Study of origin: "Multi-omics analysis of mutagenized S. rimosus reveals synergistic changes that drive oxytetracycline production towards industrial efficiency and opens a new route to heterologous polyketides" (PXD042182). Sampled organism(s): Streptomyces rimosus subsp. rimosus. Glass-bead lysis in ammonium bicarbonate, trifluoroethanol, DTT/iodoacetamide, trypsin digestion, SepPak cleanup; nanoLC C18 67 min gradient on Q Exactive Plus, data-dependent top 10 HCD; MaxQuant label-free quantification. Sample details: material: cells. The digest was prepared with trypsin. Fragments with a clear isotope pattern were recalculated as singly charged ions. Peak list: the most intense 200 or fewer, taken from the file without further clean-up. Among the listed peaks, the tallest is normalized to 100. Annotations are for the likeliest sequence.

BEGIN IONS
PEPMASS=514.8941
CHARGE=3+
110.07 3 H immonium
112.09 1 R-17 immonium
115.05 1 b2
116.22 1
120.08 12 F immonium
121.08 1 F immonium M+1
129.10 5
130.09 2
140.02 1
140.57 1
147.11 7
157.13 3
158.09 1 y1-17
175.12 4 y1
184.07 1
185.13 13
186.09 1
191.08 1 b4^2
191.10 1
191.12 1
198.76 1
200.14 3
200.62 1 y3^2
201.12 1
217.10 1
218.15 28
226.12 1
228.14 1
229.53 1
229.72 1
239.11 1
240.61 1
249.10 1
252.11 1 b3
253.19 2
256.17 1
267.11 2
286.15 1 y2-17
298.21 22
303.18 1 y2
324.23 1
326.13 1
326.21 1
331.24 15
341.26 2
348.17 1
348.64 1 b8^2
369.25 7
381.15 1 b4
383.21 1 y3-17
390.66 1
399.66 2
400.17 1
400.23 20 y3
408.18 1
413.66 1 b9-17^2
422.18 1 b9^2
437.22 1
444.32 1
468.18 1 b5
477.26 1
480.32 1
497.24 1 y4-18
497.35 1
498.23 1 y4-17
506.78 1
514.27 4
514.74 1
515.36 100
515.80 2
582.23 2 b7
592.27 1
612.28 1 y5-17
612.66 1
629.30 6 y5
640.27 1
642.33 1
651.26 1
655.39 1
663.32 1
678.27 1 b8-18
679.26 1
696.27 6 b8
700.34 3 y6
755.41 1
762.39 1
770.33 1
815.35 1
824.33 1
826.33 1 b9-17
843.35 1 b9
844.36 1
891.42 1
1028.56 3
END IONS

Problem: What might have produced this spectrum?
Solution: GGHESGGNFANDPQR
Conf.: 99%
Next best: -

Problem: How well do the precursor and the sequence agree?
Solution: Calculated m/z 514.8942 implies an error of -0.2 ppm.